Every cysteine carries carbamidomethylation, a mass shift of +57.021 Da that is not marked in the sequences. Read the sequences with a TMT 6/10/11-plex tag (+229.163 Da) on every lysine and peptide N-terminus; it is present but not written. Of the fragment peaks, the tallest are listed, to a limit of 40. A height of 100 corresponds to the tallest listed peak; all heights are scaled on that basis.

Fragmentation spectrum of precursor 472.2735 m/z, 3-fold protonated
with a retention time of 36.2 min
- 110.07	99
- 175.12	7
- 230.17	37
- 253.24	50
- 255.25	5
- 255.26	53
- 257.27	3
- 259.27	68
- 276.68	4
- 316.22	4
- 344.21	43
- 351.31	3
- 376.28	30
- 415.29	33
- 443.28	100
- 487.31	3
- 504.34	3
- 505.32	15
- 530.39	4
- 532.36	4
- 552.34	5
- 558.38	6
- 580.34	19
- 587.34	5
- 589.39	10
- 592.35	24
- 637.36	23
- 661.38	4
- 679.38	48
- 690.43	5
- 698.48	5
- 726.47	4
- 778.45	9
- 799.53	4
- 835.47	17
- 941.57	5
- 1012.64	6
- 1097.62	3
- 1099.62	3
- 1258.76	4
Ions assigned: imm. H (110.07), tag ion (230.17), a1 (316.22), b1 (344.21), y1 (376.28), a2 (415.29), b2 (443.28), y2-H2O (487.31), y2 (505.32), a3 (552.34), b3 (580.34), y3 (592.35), b4 (637.36), y4-H2O (661.38), y4 (679.38), y5 (778.45), y6 (835.47)
Leading candidate: NVHGVSSEK
How sure: 0.99
PTMs: only the fixed ones; Calculated mass: 1413.7982 Da; Precursor error: +0.4 ppm; Explained intensity: 66%; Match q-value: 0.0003; Protein's organism: Mytilus galloprovincialis; Measured neutral mass: 1413.799 Da; Stretches of unproven order: none

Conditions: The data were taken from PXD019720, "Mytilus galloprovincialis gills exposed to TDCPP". Sample from Mytilus galloprovincialis. Proteolysis: trypsin. Acquisition was done on LTQ Orbitrap Elite.